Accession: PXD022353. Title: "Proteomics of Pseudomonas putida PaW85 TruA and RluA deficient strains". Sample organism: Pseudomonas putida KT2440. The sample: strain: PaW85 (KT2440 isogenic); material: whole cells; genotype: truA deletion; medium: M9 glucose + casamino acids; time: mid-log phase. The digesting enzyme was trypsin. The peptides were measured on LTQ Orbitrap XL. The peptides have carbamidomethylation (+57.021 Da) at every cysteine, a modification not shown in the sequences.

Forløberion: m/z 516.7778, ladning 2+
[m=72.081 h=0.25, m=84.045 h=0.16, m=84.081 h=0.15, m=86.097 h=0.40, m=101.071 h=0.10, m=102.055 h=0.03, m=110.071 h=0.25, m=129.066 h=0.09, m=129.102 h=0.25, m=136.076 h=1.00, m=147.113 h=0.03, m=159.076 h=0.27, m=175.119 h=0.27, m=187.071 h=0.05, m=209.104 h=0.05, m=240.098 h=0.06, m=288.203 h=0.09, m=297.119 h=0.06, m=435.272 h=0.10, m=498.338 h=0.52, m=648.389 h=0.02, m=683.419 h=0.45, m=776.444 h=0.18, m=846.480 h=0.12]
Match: DAYGQPLLR
Match probability: 0.99
Modifications: none | Chemical formula: C46H73N13O14 | Explained intensity: 69% | Cleavages seen: 5 of 8 | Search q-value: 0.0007 | Measured neutral mass: 1031.541 Da
Fragment assignments:
84.05,Imm-Q-NH3
86.10,Imm-L/I
101.07,Imm-Q
136.08,Imm-Y
159.08,a2
175.12,y1
187.07,b2
288.20,y2
498.34,y4
683.42,y6
846.48,y7